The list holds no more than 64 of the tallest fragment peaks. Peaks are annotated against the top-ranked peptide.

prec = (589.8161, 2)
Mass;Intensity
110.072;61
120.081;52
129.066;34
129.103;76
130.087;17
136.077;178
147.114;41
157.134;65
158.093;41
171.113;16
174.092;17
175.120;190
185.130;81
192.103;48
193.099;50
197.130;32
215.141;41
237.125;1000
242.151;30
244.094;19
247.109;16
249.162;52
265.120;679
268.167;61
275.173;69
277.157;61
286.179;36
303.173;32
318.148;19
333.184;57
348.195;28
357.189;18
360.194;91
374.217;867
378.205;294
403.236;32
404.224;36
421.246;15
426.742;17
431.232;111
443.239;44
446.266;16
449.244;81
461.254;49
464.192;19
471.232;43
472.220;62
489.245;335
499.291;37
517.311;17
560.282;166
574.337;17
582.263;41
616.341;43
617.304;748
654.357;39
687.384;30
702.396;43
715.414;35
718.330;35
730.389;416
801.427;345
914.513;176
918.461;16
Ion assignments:
y1: 175.120
y4: 374.217
y5: 489.245
y6: 560.282
y7: 617.304
y8: 730.389
y9: 801.427
y10: 914.513
b2: 265.120
b3: 378.205
b4: 449.244
y1-NH3: 158.093
y4-NH3: 357.189
y5-NH3: 472.220
b2-H2O: 247.109
b3-H2O: 360.194
b4-H2O: 431.232
a2: 237.125
a4: 421.246
int GA: 129.066
int LA-CO: 157.134
int LG: 171.113
int LA: 185.130
int ALG: 242.151
int GAN[+0.9840]: 244.094
int YL-CO: 249.162
int YL: 277.157
int YLA: 348.195
immonium Y: 136.077
Leading candidate: TYLALGAN[+0.9840]GAAR
How sure: 99%
Modified residues: deamidation on N8
Chemical formula: C51H83N15O17
Monoisotopic mass: 1177.6091 Da
Precursor mass error: +7.2 ppm
Source protein: Glutathione hydrolase 7 (GGT7, Q9UJ14)
Location: 557-568
Organism: Homo sapiens
Residues the ladder does not order: T1-Y2, G9-A11

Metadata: The biological source of the sample is Homo sapiens. Fragmentation was carried out by HCD.